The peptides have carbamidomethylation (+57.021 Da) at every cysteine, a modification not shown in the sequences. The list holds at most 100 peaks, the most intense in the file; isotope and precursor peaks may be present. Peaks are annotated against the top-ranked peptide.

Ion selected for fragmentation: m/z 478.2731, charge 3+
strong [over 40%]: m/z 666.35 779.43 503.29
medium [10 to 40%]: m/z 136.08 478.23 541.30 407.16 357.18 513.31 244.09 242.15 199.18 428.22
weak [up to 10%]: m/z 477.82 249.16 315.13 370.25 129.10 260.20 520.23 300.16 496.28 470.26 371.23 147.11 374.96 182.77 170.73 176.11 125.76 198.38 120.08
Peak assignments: y1 +K (147.11) | y2 +L (260.20) | y4 +DQ (503.29) | y5 +Y (666.35) | y6 +L (779.43) | b6 (541.30) | y1-18 (129.10) | y3-18 (370.25) | y3-17 (371.23) | a2 (199.18) | a6 (513.31) | int QL (242.15) | int DQ (244.09) | int LAD (300.16) | int ADAG (315.13) | int DQL (357.18) | int YDQ (407.16) | Y immonium (136.08)
Proposed peptide: ILADAGLLYDQLK
Estimated confidence: 0.50
Lower-ranked matches: LLADAGLLYDQLK, probability 0.50

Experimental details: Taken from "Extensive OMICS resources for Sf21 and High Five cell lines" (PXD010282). Species listed for the study: Spodoptera frugiperda and Trichoplusia ni. Recorded for this sample: strain: High Five; material: cells; extract: tryptic peptides, high pH reversed-phase prefractionated; method: MaxQuant Andromeda peak list, HCD FTMS. The proteins had been digested by trypsin. Multiply charged fragments may be listed at their singly charged m/z, since the data were charge-deconvoluted.